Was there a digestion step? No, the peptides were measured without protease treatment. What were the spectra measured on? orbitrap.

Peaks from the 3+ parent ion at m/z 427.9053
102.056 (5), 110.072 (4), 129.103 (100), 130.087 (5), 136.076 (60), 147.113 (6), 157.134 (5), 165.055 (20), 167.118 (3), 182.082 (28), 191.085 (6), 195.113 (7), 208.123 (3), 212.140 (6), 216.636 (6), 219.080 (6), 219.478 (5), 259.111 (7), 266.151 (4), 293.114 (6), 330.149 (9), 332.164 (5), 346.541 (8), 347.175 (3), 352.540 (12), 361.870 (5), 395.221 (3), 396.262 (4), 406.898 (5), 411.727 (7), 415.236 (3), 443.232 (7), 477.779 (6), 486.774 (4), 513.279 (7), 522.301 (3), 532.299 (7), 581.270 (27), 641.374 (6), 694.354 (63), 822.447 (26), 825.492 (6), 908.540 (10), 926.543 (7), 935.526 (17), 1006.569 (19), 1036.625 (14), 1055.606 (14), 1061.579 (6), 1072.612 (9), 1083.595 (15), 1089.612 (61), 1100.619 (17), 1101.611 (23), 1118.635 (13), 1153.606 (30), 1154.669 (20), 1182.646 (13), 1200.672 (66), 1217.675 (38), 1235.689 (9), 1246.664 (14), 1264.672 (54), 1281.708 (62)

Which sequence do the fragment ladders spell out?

Taking the precursor at m/z 427.9053 with its charge of 3+, we get a neutral mass of 1280.694 Da.

y series, read from the C-terminus, starting from water plus a proton (19.018):
y1 182.082: +163.064 = Y
y 581.270: +399.188 = an open gap
y 694.354: +113.084 = L/I
y 822.447: +128.093 = K
y 935.526: +113.079 = L/I
y 1006.569: +71.043 = A
y 1153.606: +147.037 = M(+15.99)
Delta (MH+ - last y): 128.10 = K

b series, read from the N-terminus, beginning at a proton (1.007):
b 347.175: +346.168 = an open gap
b 1100.619: +753.444 = an open gap
(MH+ - H2O) less the final b ion: 163.07 = Y

Result: KM(ox)ALKL(399.188 Da)Y, incomplete where a mass is shown. I and L are not distinguished.

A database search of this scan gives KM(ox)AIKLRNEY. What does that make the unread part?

RNE weighs 399.187, for the gap of 399.188.
Total: 1280.691 Da calculated, 1280.694 Da from the precursor.

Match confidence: very strong, 99%
Fragment assignments:
* 102.056 = imm E
* 136.076 = imm Y
* 182.082 = y1
* 212.140 = b2-CH4SO
* 259.111 = b2-NH3
* 293.114 = y2-H2O
* 330.149 = b3-NH3
* 332.164 = internal M(ox)AI
* 347.175 = b3
* 396.262 = b4-CH4SO
* 411.727 = y6++
* 443.232 = b4-NH3
* 477.779 = b8-NH3++
* 513.279 = internal LRNE
* 581.270 = y4
* 694.354 = y5
* 822.447 = y6
* 935.526 = y7
* 1006.569 = y8
* 1036.625 = b9-CH4SO
* 1083.595 = b9-NH3
* 1089.612 = y9-CH4SO
* 1100.619 = b9
* 1153.606 = y9
* 1281.708 = precursor